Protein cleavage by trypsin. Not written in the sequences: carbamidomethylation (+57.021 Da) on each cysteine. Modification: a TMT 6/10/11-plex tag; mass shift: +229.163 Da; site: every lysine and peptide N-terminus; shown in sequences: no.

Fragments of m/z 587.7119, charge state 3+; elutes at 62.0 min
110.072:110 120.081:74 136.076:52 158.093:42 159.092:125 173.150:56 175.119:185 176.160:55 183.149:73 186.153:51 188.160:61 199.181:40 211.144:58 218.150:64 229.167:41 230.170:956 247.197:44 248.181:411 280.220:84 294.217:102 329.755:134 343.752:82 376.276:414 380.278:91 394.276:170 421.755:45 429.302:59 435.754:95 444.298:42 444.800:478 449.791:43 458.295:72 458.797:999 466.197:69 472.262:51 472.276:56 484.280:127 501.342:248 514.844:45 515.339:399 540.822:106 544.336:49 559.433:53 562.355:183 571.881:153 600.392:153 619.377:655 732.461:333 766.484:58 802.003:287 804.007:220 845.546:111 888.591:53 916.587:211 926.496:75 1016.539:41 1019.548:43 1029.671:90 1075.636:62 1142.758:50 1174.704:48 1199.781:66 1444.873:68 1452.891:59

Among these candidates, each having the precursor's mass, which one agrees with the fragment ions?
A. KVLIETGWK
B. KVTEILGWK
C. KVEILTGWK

KVTEILGWK, listed as B. Match counts for b and y ions: 11 for A, 18 for B and 11 for C.

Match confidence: 0.99
Assignments:
mz,ion
159.09,W immonium
230.17,tag ion
294.22,b1++
343.75,b2++
376.28,y1+
394.28,b3++
449.79,b4-H2O++
458.80,b4++
515.34,b5++
559.43,a1+
562.36,y2+
571.88,b6++
600.39,b7++
619.38,y3+
732.46,y4+
845.55,y5+
888.59,a4+
916.59,b4+
1029.67,b5+
1075.64,y7+
1142.76,b6+
1174.70,y8+
1199.78,b7+